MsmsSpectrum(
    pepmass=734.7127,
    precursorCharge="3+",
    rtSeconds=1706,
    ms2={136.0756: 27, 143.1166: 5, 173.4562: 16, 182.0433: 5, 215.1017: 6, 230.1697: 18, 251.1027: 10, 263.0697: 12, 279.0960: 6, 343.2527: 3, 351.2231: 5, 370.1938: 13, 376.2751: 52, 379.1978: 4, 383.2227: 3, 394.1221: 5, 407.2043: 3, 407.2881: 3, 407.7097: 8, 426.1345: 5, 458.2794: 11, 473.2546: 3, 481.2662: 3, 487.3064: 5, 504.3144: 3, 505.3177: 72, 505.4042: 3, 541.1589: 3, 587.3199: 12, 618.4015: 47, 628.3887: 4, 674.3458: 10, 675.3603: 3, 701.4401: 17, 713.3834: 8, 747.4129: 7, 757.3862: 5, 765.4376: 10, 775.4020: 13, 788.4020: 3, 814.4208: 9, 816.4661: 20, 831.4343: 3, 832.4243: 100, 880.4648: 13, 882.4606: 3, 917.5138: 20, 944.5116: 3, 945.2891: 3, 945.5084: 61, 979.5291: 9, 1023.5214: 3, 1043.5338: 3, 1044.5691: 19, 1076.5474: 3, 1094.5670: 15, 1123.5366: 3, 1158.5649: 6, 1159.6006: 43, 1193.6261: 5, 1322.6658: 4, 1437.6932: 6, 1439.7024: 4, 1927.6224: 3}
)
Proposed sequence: (tmt)-LDESTGIVDYDM(ox)LEK(tmt)
Confidence: firm, 99%
PTMs: a TMT 6/10/11-plex tag on the N-terminus, oxidation on M12 and a TMT 6/10/11-plex tag on K15
Elemental formula: C90[13C]8H158N18[15N]2O34S
Theoretical neutral mass: 2201.1179 Da
Precursor error: -0.7 ppm
Share of listed intensity explained: 84%
Annotated peaks: 832.4243 [b6], 505.3177 [y2], 945.5084 [b7], 376.2751 [y1], 618.4015 [y3], 1159.6006 [b9], 136.0756 [imm(Y)], 816.4661 [y5-64], 917.5138 [a7], 1044.5691 [b8], 230.1697 [intact tag], 701.4401 [y4-64], 880.4648 [y5], 775.4020 [b5], 587.3199 [b3], 263.0697 [internal-DM(ox)], 458.2794 [b2], 251.1027 [internal-DY-28], 765.4376 [y4], 979.5291 [y6-64], 814.4208 [b6-18], 713.3834 [prec-64^3], 747.4129 [a5], 1158.5649 [y7], 279.0960 [internal-DY], 215.1017 [internal-VD], 1437.6932 [b11], 394.1221 [internal-DYD], 487.3064 [y2-18], 351.2231 [y4-64^2], 757.3862 [b5-18], 426.1345 [internal-YDM(ox)], 1193.6261 [y8-64], 1322.6658 [b10], 1043.5338 [y6], 343.2527 [b1], 541.1589 [internal-DYDM(ox)], 383.2227 [y4^2]

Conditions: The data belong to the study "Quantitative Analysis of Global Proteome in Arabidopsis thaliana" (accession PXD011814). Sample from Arabidopsis thaliana. Sample details: material: seedling. The digestion used trypsin. MS/MS on Q Exactive, fragmentation by HCD.